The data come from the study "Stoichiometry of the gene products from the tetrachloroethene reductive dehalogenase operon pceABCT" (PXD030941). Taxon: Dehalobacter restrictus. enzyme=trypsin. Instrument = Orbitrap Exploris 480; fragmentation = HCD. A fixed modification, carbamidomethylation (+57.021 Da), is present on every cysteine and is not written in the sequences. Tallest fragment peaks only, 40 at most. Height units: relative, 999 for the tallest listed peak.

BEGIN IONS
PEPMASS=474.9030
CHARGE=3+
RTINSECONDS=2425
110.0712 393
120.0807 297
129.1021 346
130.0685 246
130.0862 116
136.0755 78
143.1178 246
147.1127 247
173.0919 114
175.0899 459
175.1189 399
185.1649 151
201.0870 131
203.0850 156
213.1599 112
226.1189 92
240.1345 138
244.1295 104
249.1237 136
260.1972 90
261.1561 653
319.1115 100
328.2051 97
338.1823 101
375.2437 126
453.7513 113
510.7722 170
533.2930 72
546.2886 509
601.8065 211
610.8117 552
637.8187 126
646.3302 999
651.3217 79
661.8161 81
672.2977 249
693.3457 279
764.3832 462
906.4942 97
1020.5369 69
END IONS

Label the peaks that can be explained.
175.1189,y1 +R
338.1823,y2 +Y
693.3457,y5 +FAH
764.3832,y6 +A
906.4942,y7 +K(me)
453.7513,y7(2+)
1020.5369,y8 +N
510.7722,y8(2+)
610.8117,y10(2+) +EA
646.3302,y11(2+) +A
203.0850,b2 +MA
601.8065,y10-H2O(2+)
637.8187,y11-NH3(2+)
175.0899,a2
173.0919,internal AE-CO
201.0870,internal AE
110.0712,imm. H
120.0807,imm. F
136.0755,imm. Y

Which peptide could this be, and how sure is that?
MAEANK(me)AFAHYR, 90%

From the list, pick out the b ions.
b2.